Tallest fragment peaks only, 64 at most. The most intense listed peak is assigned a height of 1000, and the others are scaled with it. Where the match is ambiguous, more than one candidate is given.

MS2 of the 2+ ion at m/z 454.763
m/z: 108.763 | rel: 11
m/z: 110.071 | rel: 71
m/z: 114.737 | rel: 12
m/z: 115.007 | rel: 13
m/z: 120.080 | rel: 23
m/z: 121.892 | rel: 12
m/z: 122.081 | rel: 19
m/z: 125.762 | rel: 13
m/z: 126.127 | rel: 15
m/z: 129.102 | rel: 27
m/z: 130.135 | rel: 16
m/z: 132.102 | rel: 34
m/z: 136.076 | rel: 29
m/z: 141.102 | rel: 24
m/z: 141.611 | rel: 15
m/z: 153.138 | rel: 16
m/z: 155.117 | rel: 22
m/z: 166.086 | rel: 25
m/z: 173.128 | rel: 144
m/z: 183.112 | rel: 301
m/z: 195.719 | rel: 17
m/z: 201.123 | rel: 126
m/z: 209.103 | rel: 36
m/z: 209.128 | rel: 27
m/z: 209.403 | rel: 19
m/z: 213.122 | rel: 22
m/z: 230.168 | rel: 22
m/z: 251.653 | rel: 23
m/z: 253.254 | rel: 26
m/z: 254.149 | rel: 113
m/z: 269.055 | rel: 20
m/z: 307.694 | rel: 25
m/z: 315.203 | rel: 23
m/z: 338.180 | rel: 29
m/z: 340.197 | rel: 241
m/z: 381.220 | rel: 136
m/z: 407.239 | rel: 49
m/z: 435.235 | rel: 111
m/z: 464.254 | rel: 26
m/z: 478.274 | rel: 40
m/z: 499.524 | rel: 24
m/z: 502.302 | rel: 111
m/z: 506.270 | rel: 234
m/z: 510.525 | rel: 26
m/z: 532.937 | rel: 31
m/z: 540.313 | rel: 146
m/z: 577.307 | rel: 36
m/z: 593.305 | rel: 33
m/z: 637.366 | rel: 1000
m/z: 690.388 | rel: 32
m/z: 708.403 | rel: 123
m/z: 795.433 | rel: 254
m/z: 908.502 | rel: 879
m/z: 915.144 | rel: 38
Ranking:
1. LSAPSLHAL (99%)
Modified residues: none; Chemical formula: C41H69N11O12; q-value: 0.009; Measured neutral mass: 907.511 Da; Order taken from the database: S5-L6, H7-A8
Ions assigned: {"110.071": "imm H", "132.102": "y1", "173.128": "a2", "183.112": "b2-H2O", "201.123": "b2", "209.103": "int. HA", "254.149": "b3-H2O", "338.180": "int. SLH", "340.197": "y3", "435.235": "int. PSLH", "506.270": "int. PSLHA", "540.313": "y5", "637.366": "y6", "690.388": "y7-H2O", "708.403": "y7", "795.433": "y8"}

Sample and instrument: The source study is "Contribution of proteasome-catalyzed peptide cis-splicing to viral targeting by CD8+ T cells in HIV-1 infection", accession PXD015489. The sample was prepared from Homo sapiens. Recorded for this sample: strain: CD4.221 HLA-C*03:03 transfectant; material: B cell line cells; treatment: HIV-1 NL4-3 infection; extract: HLA class I-bound peptides (W6/32 immunoprecipitation). No digest: the peptides were measured without adding a protease. For these measurements the instrument was Orbitrap Fusion Lumos.